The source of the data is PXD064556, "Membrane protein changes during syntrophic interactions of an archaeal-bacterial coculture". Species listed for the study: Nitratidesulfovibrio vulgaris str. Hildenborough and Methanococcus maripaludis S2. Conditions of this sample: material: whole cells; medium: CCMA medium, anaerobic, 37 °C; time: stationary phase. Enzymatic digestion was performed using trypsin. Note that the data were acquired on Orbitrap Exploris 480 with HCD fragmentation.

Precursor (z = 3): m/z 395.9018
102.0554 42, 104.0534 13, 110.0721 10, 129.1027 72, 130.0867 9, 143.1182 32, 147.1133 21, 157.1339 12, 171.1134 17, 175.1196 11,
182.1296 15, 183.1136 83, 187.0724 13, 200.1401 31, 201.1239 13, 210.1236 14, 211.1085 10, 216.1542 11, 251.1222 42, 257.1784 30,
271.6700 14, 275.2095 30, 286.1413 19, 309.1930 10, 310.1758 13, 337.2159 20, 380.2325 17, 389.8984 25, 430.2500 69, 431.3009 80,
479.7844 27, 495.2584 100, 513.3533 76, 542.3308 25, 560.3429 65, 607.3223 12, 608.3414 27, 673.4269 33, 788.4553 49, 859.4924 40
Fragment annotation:
147.1133 y1 +K
275.2095 y2 +K
431.3009 y4 +GV
216.1542 y4 2+
560.3429 y5 +E
673.4269 y6 +L
337.2159 y6 2+
788.4553 y7 +D
859.4924 y8 +A
430.2500 y8 2+
479.7844 y9 2+ +V
129.1027 y1-H2O
130.0867 y1-NH3
542.3308 y5-H2O
271.6700 y5-H2O 2+
210.1236 b2-H2O
211.1085 b2-NH3
309.1930 b3-H2O
310.1758 b3-NH3
380.2325 b4-H2O
495.2584 b5-H2O
608.3414 b6-H2O
200.1401 a2
389.8984 parent-H2O 3+
143.1182 internal VA-CO
171.1134 internal VA
187.0724 internal AD
286.1413 internal VAD
102.0554 E immonium
Proposed peptide: QVVADLEGVKK
Chance of being right: 0.99
Competing matches: none found
Monoisotopic mass: 1184.6765 Da | Mass error: +6.0 ppm | Matched intensity: 75% | From protein: MIP18 family-like domain-containing protein (MMP1615, Q6LWU1) | Protein positions: 63-73 | Species: Methanococcus maripaludis | Observed mass: 1184.684 Da | Residues whose order the peaks leave open: Q1-V2, G8-V9